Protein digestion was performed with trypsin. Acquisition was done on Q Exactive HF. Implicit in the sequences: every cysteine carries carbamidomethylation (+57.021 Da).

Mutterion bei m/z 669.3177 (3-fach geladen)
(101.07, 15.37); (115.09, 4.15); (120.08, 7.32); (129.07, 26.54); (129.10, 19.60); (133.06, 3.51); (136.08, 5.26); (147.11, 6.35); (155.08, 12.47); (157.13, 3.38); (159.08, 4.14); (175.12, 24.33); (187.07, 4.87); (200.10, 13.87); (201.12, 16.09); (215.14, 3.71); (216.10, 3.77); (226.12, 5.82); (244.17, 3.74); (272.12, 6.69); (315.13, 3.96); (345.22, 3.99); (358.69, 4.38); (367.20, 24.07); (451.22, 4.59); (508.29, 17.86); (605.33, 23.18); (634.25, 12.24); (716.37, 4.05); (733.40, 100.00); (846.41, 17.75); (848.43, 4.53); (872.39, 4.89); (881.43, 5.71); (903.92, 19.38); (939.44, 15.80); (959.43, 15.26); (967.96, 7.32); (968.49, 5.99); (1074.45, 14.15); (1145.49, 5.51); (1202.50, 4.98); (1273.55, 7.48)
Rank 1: AGADSCRPETLDPQYGLR, 99%
Formula: C83H132N26O30S | Precursor error: -0.5 ppm | Share of listed intensity explained: 65% | Bond coverage: 9 of 17 | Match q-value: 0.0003
Peak annotations: [(175.12, "y1"), (345.22, "y3"), (508.29, "y4"), (733.40, "y6"), (367.20, "y6(2+)"), (848.43, "y7"), (846.41, "y14(2+)"), (903.92, "y15(2+)"), (939.44, "y16(2+)"), (967.96, "y17(2+)"), (129.07, "b2"), (200.10, "b3"), (315.13, "b4"), (1273.55, "b12"), (716.37, "y6-17"), (358.69, "y6-17(2+)"), (101.07, "a2"), (159.08, "int(AD-28)"), (187.07, "int(AD)"), (215.14, "int(TL)"), (226.12, "int(PQ)"), (136.08, "imm. Y")]